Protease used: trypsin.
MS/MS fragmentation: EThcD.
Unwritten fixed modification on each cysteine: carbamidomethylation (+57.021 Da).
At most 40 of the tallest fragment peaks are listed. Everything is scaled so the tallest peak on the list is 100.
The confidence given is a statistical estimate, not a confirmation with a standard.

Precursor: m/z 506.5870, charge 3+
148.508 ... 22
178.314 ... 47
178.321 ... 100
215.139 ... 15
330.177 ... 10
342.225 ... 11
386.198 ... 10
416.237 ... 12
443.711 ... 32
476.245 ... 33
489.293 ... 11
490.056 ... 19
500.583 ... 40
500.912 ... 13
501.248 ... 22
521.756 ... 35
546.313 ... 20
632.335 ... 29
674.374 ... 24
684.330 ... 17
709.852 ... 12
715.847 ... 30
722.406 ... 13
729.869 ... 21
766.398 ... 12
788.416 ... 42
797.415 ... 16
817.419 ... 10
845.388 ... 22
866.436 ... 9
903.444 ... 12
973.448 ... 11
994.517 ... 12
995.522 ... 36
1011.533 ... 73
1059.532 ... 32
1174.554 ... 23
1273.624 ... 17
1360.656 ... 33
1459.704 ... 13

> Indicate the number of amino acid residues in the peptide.
14 residues long.

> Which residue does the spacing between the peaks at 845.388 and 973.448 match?
Here the gap is 128.060, a match for glutamine (Q) with its residue mass of 128.059.

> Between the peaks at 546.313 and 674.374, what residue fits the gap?
For a gap of 128.061, the match is glutamine (Q), with residue mass 128.059.

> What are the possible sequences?
ARPFGQNDGVDVSR
Certainty: 0.99
Alternatives: -

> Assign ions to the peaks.
* 342.23 = c3
* 386.20 = b7 2+
* 443.71 = b8 2+
* 476.25 = y4
* 489.29 = c4
* 500.58 = p-H2O 3+
* 500.91 = p-NH3 3+
* 501.25 = p-NH3 3+ isotope
* 521.76 = b10 2+
* 546.31 = c5
* 632.34 = y6
* 674.37 = c6
* 715.85 = z13 2+
* 788.42 = c7
* 845.39 = z8
* 903.44 = c8
* 973.45 = z9
* 1059.53 = c10
* 1174.55 = c11
* 1273.62 = c12
* 1360.66 = c13

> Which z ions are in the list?
z8, z9 and z13.

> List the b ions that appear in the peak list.
b7, b8 and b10.

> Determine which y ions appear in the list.
y4 and y6.